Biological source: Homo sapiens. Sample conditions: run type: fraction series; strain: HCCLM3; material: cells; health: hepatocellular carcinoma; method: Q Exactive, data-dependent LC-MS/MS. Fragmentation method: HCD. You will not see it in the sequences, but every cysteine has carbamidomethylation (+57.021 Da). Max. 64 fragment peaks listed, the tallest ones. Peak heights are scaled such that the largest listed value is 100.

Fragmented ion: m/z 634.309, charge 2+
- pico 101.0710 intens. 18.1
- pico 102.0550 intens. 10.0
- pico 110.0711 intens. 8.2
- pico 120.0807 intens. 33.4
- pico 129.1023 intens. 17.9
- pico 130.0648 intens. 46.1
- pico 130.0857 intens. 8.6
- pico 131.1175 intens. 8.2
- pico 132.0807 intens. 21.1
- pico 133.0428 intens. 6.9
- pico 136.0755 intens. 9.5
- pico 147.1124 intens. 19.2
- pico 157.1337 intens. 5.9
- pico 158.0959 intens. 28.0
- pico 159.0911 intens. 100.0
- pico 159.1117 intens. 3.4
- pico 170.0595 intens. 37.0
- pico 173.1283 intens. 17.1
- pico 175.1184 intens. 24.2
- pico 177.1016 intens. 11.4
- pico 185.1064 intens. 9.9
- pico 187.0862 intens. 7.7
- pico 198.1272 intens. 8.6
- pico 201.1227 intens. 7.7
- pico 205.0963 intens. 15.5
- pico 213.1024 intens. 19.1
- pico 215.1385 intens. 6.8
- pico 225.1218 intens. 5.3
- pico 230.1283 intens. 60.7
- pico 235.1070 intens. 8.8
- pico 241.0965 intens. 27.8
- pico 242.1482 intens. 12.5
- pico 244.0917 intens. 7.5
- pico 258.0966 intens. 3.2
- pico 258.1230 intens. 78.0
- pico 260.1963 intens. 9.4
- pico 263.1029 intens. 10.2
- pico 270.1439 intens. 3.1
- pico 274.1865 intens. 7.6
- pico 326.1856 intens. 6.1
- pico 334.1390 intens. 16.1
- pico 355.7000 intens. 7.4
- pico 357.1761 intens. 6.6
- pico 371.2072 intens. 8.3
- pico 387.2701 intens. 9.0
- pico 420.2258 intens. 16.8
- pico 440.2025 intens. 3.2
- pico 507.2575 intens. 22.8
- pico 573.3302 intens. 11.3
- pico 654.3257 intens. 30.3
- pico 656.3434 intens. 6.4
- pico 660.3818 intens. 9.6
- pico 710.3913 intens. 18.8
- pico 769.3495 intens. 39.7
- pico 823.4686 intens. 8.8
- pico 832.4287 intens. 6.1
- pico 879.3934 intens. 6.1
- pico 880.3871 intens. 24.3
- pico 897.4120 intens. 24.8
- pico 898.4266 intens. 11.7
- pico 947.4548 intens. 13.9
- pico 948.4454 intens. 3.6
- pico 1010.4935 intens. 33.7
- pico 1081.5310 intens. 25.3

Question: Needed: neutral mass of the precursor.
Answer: Computed: 1266.603 Da. Method: (m/z − 1.00728) × 2.

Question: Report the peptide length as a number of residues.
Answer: 10 amino acid residues.

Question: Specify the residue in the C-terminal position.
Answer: That is lysine (K).

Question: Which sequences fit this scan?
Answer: WALQDFSCLK
Chance of being right: 99%
Next best: nothing close

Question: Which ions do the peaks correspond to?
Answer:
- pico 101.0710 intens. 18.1 immonium Q
- pico 102.0550 intens. 10.0 ?
- pico 110.0711 intens. 8.2 ?
- pico 120.0807 intens. 33.4 immonium F
- pico 129.1023 intens. 17.9 y1-H2O
- pico 130.0648 intens. 46.1 ?
- pico 130.0857 intens. 8.6 y1-NH3
- pico 131.1175 intens. 8.2 ?
- pico 132.0807 intens. 21.1 ?
- pico 133.0428 intens. 6.9 immonium C(cam)
- pico 136.0755 intens. 9.5 ?
- pico 147.1124 intens. 19.2 y1
- pico 157.1337 intens. 5.9 ?
- pico 158.0959 intens. 28.0 ?
- pico 159.0911 intens. 100.0 immonium W
- pico 159.1117 intens. 3.4 ?
- pico 170.0595 intens. 37.0 ?
- pico 173.1283 intens. 17.1 ?
- pico 175.1184 intens. 24.2 ?
- pico 177.1016 intens. 11.4 ?
- pico 185.1064 intens. 9.9 ?
- pico 187.0862 intens. 7.7 ?
- pico 198.1272 intens. 8.6 ?
- pico 201.1227 intens. 7.7 ?
- pico 205.0963 intens. 15.5 ?
- pico 213.1024 intens. 19.1 ?
- pico 215.1385 intens. 6.8 ?
- pico 225.1218 intens. 5.3 ?
- pico 230.1283 intens. 60.7 a2
- pico 235.1070 intens. 8.8 int FS
- pico 241.0965 intens. 27.8 ?
- pico 242.1482 intens. 12.5 int LQ
- pico 244.0917 intens. 7.5 int QD
- pico 258.0966 intens. 3.2 ?
- pico 258.1230 intens. 78.0 b2
- pico 260.1963 intens. 9.4 y2
- pico 263.1029 intens. 10.2 int DF
- pico 270.1439 intens. 3.1 ?
- pico 274.1865 intens. 7.6 ?
- pico 326.1856 intens. 6.1 ?
- pico 334.1390 intens. 16.1 ?
- pico 355.7000 intens. 7.4 ?
- pico 357.1761 intens. 6.6 int LQD
- pico 371.2072 intens. 8.3 b3
- pico 387.2701 intens. 9.0 ?
- pico 420.2258 intens. 16.8 y3
- pico 440.2025 intens. 3.2 y7-H2O++
- pico 507.2575 intens. 22.8 y4
- pico 573.3302 intens. 11.3 ?
- pico 654.3257 intens. 30.3 y5
- pico 656.3434 intens. 6.4 ?
- pico 660.3818 intens. 9.6 ?
- pico 710.3913 intens. 18.8 ?
- pico 769.3495 intens. 39.7 y6
- pico 823.4686 intens. 8.8 ?
- pico 832.4287 intens. 6.1 ?
- pico 879.3934 intens. 6.1 y7-H2O
- pico 880.3871 intens. 24.3 y7-NH3
- pico 897.4120 intens. 24.8 y7
- pico 898.4266 intens. 11.7 ?
- pico 947.4548 intens. 13.9 ?
- pico 948.4454 intens. 3.6 ?
- pico 1010.4935 intens. 33.7 y8
- pico 1081.5310 intens. 25.3 y9

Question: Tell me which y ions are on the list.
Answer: y1, y2, y3, y4, y5, y6, y7, y8 and y9.

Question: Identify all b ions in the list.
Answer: b2 and b3.